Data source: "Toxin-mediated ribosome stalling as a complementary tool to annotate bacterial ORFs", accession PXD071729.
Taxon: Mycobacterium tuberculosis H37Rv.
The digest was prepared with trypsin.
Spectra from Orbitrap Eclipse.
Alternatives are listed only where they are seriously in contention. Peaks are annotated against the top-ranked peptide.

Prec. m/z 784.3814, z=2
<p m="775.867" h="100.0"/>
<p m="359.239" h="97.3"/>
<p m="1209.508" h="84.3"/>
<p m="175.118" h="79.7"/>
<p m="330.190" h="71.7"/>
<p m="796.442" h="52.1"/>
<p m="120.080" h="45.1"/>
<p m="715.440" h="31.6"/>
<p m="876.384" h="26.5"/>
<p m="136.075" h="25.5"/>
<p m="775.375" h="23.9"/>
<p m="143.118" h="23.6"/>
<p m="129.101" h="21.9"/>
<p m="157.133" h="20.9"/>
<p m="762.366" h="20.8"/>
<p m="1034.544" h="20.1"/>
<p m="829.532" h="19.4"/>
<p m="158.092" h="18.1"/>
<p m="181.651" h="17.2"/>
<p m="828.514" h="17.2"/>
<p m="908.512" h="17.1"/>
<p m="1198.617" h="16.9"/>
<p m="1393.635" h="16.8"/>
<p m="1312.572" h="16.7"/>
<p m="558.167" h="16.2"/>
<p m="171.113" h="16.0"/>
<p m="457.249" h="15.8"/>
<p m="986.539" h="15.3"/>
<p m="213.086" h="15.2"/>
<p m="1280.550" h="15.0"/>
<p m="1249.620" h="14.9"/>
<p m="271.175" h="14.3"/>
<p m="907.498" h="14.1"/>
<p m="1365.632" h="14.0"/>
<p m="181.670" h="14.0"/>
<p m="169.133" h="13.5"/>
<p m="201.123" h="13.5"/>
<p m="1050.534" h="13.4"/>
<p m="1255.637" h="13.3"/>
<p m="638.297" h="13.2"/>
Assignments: parent-NH3++ = 775.867 | y3 = 359.239 | b10 = 1209.508 | y1 = 175.118 | imm F = 120.080 | b7 = 876.384 | parent-H2O++ = 775.375 | y1-NH3 = 158.092 | b12 = 1393.635 | y11 = 1312.572 | b11 = 1280.550 | y2-NH3 = 271.175 | a12 = 1365.632 | internal VT = 201.123
Suggested sequence: RVTTC(+57.02)EEFADALR [0.90]
Mods: carbamidomethylation on C5
Chemical formula: C65H106N20O23S
Share of listed intensity explained: 51%
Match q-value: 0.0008
From protein: Putative acetolactate synthase large subunit IlvX (ilvX, O53554)
Species: Mycobacterium tuberculosis
Precursor neutral mass: 1566.748 Da
Residues whose order the peaks leave open: R1-V2, T3-E7, F8-D10